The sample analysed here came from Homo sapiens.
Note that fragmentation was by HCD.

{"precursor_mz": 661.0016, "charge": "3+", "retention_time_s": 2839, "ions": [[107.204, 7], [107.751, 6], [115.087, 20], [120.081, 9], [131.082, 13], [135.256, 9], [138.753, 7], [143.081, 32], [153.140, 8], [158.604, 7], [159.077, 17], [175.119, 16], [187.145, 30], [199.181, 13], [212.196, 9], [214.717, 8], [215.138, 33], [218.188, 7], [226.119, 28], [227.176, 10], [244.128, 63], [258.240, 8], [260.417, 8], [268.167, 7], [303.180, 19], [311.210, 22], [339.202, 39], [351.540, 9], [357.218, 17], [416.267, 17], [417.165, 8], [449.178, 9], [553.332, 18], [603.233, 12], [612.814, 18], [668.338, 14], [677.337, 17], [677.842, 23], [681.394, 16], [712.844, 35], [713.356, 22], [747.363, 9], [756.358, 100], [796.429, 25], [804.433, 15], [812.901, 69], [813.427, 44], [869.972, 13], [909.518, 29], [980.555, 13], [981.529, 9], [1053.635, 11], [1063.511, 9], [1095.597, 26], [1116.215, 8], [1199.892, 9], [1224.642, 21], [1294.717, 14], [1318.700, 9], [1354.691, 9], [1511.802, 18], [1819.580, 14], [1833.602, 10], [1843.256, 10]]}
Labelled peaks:
756.358 y13 2+
812.901 y14 2+
244.128 b3
339.202 b4-H2O
712.844 y12 2+
215.138 int(TL)
143.081 b2
187.145 int(TL-CO)
226.119 b3-H2O
677.842 y11 2+ isotope
115.087 a2
303.180 y2
357.218 b4
677.337 y11 2+
416.267 y3
159.077 int(SA)
175.119 y1
131.082 int(SA-CO)
199.181 int(LL-CO)
227.176 int(LL)
747.363 y13-H2O 2+
417.165 int(SAEE)
Putative peptide: AATLLSAEEDALDQHLQR
Assignment confidence: 99%
Modifications: none; Molecular formula: C83H137N25O31; Error: -4.2 ppm; Matched intensity: 53%; Protein's organism: Homo sapiens